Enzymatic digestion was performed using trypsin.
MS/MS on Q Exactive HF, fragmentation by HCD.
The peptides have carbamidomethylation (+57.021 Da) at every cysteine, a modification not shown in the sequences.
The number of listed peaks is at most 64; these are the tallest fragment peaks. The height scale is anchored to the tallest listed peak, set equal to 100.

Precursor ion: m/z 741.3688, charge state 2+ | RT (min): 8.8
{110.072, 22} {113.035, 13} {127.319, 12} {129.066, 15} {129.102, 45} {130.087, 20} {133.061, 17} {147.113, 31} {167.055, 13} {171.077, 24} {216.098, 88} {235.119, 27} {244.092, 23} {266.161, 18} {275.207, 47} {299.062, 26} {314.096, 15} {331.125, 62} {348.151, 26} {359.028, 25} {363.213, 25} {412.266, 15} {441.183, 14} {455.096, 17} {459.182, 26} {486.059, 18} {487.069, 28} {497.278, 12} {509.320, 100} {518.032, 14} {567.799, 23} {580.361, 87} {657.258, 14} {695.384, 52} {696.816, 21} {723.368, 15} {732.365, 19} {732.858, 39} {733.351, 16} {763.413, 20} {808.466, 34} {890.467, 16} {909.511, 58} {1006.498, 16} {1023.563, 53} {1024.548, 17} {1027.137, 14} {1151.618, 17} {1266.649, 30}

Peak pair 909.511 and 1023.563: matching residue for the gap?
Gap of 114.052 observed, consistent with residue mass 114.043 for asparagine (N).

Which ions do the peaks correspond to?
[(110.072, "H immonium"), (129.102, "y1-H2O"), (130.087, "y1-NH3"), (147.113, "y1"), (216.098, "b2"), (235.119, "internal PH"), (244.092, "internal DQ"), (266.161, "internal HK"), (275.207, "y2"), (314.096, "b3-NH3"), (331.125, "b3"), (363.213, "internal PHK"), (412.266, "y3"), (459.182, "b4"), (509.320, "y4"), (567.799, "y10-NH3²⁺"), (580.361, "y5"), (695.384, "y6"), (732.365, "precursor-H2O²⁺"), (732.858, "precursor-NH3²⁺"), (808.466, "y7"), (909.511, "y8"), (1023.563, "y9"), (1151.618, "y10"), (1266.649, "y11")]

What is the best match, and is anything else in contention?
TNDQNTLDAPHKK
ID confidence: 0.99
Alternatives: n/a

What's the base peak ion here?
You are looking at y4 at m/z 509.320, which corresponds to the last 4 residues (PHKK), charge 1+.

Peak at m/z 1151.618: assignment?
m/z 1151.618 corresponds to y10, i.e. the last 10 residues (QNTLDAPHKK), charge 1+.